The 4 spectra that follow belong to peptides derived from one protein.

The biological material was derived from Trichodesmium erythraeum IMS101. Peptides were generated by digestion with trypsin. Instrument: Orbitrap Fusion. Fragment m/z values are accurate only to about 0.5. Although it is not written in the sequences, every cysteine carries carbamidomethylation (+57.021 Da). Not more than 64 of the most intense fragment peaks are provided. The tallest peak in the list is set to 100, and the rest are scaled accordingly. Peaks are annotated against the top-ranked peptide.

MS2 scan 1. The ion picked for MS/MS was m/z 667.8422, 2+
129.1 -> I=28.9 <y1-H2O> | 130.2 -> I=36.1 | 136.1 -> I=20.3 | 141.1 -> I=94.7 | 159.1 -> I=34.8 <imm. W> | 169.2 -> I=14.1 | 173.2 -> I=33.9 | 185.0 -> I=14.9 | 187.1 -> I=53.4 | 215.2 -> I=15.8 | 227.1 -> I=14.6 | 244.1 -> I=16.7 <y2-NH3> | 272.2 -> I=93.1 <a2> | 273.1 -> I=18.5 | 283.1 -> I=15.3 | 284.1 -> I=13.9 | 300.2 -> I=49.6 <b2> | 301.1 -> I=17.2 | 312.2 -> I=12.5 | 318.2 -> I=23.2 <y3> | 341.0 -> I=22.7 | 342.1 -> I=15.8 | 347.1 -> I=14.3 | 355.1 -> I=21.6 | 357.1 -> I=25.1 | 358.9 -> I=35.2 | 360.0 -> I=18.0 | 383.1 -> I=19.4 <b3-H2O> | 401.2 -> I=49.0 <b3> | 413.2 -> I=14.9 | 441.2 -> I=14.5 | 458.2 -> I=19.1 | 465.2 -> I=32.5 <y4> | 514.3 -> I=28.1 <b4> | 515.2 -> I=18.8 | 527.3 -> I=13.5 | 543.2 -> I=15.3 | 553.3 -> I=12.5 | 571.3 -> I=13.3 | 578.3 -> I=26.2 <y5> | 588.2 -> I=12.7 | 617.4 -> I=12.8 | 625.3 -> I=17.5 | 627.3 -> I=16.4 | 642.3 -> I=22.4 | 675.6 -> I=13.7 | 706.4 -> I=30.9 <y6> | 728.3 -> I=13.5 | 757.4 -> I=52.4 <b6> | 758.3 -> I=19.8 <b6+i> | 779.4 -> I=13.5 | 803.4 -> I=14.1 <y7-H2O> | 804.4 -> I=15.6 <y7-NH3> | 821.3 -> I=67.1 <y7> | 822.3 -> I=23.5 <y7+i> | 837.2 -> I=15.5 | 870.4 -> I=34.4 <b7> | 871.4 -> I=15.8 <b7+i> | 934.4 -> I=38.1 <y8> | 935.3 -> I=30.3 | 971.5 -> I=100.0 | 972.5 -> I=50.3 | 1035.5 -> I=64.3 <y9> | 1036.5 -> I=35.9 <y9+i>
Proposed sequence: LWTIDQLM[+15.9949]GNK, 99%

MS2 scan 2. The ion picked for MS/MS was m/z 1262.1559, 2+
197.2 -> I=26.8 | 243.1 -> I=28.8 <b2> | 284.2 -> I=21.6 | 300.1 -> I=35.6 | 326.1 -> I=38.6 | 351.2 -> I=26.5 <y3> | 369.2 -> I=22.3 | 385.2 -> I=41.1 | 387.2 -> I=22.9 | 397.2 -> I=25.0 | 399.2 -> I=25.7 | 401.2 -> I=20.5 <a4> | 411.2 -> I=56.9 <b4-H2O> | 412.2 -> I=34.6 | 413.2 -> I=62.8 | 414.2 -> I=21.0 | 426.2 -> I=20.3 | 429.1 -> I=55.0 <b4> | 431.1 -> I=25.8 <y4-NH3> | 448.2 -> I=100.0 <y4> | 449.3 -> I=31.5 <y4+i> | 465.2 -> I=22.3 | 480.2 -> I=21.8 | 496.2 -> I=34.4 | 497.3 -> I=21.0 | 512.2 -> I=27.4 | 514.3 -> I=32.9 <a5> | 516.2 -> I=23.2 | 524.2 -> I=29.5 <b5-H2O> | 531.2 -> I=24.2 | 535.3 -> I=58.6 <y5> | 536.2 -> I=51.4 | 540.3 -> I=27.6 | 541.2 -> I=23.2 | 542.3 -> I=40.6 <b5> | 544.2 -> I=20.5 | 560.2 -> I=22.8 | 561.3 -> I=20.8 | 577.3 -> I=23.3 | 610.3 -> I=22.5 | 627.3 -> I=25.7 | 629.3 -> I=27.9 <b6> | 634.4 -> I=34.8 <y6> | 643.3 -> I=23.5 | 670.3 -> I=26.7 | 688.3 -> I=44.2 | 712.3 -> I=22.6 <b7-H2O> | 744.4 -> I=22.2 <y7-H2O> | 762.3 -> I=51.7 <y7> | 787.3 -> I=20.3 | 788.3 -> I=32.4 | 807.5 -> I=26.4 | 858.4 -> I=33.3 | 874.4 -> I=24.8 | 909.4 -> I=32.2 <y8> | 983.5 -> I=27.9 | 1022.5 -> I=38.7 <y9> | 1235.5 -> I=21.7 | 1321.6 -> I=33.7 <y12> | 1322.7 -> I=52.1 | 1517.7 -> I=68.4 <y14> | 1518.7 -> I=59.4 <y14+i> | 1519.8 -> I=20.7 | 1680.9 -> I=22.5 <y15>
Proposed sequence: ELADISTLYPVPSDIFQVSPGFK, 99%

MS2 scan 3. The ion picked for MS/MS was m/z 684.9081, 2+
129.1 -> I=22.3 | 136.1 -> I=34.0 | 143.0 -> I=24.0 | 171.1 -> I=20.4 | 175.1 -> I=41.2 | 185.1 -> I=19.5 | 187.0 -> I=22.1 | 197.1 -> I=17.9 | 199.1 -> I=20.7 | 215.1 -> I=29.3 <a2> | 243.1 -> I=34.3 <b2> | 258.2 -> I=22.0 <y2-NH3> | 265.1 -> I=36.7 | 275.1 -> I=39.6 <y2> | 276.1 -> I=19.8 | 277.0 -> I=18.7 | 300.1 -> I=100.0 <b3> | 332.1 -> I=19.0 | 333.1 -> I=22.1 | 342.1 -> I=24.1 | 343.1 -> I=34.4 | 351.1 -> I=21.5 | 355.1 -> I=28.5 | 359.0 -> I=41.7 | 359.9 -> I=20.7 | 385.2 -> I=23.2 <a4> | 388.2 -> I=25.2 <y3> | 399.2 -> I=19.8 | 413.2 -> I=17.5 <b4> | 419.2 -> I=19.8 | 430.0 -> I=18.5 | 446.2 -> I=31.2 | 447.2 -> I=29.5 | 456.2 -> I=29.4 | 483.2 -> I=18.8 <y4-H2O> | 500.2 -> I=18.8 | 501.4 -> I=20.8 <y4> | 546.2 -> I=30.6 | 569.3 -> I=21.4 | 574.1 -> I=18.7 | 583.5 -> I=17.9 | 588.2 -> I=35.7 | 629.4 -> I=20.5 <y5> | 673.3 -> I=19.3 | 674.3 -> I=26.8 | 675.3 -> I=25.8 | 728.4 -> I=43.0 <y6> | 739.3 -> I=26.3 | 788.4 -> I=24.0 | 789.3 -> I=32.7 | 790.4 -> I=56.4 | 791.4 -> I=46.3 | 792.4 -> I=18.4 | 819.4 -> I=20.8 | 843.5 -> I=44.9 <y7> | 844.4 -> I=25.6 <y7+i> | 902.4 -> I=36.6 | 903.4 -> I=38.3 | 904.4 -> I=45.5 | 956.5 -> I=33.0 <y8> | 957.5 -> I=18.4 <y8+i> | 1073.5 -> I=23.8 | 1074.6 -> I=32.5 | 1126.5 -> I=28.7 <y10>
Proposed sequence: IEGLIDVQLLQK, 99%

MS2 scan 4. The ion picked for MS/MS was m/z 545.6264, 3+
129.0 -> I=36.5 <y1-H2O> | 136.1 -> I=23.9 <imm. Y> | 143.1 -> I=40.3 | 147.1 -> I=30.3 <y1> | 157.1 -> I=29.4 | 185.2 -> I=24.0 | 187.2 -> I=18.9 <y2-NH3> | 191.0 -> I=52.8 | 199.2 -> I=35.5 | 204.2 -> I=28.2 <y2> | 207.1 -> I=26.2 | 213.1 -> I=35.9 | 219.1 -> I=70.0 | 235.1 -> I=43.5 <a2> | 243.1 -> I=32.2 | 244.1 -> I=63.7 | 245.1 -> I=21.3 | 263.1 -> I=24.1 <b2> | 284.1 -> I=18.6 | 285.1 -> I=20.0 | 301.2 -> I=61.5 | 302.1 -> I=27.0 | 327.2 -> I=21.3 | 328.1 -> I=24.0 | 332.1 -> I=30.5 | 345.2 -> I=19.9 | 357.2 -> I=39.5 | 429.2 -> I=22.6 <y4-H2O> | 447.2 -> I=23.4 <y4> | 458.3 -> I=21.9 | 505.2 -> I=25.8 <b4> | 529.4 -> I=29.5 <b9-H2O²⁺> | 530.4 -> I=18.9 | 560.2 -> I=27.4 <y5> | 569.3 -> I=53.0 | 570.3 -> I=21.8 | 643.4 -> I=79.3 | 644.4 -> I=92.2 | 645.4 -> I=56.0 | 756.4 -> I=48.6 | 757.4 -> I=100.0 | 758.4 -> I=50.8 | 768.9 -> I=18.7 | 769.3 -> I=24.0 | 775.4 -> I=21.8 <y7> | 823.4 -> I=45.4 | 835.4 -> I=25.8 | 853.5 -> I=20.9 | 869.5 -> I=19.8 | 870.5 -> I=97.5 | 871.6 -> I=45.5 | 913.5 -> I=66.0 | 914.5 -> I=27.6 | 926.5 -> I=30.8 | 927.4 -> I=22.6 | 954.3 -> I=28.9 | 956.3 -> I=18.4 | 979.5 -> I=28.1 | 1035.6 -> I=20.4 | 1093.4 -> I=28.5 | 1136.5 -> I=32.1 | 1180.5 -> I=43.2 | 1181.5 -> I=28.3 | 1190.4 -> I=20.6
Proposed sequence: YVLEILESQIENGK, 99%

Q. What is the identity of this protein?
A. AMP-dependent synthetase and ligase (Tery_3820, Q10Y10).

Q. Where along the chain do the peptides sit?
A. LWTIDQLMGNK (84-94), IEGLIDVQLLQK (105-116), ELADISTLYPVPSDIFQVSPGFK (271-293), YVLEILESQIENGK (1250-1263).

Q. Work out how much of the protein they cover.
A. The sequence coverage is 60 of 1453 residues, equal to 4%.